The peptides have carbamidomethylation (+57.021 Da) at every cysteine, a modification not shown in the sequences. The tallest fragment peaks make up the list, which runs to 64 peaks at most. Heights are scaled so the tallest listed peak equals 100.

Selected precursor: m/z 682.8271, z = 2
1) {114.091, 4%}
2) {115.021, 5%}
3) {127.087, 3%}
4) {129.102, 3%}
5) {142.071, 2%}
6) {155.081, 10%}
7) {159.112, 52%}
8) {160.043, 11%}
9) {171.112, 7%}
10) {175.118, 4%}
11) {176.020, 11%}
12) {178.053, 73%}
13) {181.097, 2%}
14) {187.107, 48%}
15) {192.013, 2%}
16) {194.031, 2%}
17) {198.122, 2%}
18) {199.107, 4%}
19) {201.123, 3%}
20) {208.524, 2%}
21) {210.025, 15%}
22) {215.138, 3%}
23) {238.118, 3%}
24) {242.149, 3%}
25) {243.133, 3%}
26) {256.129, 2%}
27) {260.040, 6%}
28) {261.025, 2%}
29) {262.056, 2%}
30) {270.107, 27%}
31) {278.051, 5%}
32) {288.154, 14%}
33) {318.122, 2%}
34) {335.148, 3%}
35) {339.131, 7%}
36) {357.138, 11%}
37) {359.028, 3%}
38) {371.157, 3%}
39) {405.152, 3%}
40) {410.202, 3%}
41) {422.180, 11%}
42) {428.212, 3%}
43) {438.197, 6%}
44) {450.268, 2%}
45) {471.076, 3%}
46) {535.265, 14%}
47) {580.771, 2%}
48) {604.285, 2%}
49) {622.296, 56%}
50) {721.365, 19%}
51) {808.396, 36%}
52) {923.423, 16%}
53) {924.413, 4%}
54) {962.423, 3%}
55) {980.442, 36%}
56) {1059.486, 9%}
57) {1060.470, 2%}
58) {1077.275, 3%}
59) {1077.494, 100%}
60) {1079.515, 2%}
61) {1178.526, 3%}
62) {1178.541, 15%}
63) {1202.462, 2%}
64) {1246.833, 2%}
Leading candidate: SVTPGDSVSLSCR
Probability correct: 99%
Alternatives: nothing close
Modified residues: only the fixed ones
Chemical formula: C54H93N17O22S
Theoretical neutral mass: 1363.6402 Da
Share of listed intensity explained: 72%
Bond coverage: 11 of 12
Measured neutral mass: 1363.640 Da
Order taken from the database: S1-V2
Labelled peaks: int(PG-CO) (127.087) | int(PG) (155.081) | a2 (159.112) | int(TP-CO) (171.112) | y1 (175.118) | int(TP-H2O) (181.097) | b2 (187.107) | int(TP) (199.107) | int(VT) (201.123) | int(TPG-H2O) (238.118) | int(TPG) (256.129) | int(PGD) (270.107) | b3 (288.154) | y2-NH3 (318.122) | y2 (335.148) | int(PGDS) (357.138) | int(TPGD) (371.157) | y3-NH3 (405.152) | y3 (422.180) | y4 (535.265) | y11-H2O++ (580.771) | y5-H2O (604.285) | y5 (622.296) | y6 (721.365) | y7 (808.396) | y8 (923.423) | y9 (980.442) | y10-H2O (1059.486) | y10-NH3 (1060.470) | y10 (1077.494) | y11 (1178.541)

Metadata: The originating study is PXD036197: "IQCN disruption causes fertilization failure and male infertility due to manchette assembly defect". The sample was prepared from Mus musculus. Sample conditions: strain: C57BL/6J; material: testis; time: 8 weeks of age; extract: calmodulin immunoprecipitation eluate. Enzyme: trypsin. Acquisition instrument: Q Exactive HF. Fragment m/z values are singly charged equivalents where a charge could be assigned, and as recorded otherwise.